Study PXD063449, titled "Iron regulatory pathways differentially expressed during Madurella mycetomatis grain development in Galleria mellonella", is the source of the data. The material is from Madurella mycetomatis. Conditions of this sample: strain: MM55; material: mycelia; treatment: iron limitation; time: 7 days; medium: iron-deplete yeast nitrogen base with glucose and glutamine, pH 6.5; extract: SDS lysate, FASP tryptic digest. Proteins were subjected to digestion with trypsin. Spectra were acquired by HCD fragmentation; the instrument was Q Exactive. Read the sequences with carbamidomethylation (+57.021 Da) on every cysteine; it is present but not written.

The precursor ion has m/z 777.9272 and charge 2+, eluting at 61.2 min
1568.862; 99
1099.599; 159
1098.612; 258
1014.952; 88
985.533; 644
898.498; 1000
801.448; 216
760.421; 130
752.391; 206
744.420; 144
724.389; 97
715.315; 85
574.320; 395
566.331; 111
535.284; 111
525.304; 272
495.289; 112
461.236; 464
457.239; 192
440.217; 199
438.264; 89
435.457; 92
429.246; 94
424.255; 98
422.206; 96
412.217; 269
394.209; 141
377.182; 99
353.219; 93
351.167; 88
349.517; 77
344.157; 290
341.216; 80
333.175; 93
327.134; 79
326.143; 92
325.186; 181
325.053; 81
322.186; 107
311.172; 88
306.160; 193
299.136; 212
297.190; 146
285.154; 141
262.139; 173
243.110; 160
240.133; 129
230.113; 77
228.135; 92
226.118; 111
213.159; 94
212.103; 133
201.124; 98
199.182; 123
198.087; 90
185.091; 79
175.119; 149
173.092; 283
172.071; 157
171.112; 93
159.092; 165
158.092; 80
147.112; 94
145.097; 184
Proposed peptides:
#1 TAGNLLSPGGLLGAADK (very high)
PTMs: none; Monoisotopic mass: 1553.8413 Da; Explained intensity: 62%; Protein: glutamine--fructose-6-phosphate transaminase (isomerizing) (MMYC01_206303, A0A175VXW8); Species: Madurella mycetomatis; Precursor neutral mass: 1553.840 Da; Cleavage: one end was not made by the enzyme
Peak labels:
- 145.097: a2
- 147.112: y1
- 171.112: GL internal
- 172.071: GN internal
- 173.092: b2
- 185.091: SP internal
- 201.124: LS internal
- 212.103: b3-18
- 228.135: NL internal
- 230.113: b3
- 243.110: AGN internal
- 262.139: y2
- 285.154: GNL internal
- 299.136: SPGG internal
- 325.186: PGGL internal
- 326.143: b4-18
- 327.134: b4-17
- 333.175: y3
- 341.216: NLL internal
- 344.157: b4
- 429.246: a5
- 440.217: b5-17
- 457.239: b5
- 461.236: y5
- 495.289: PGGLLG internal
- 574.320: y6
- 744.420: y8
- 801.448: y9
- 898.498: y10
- 985.533: y11
- 1098.612: y12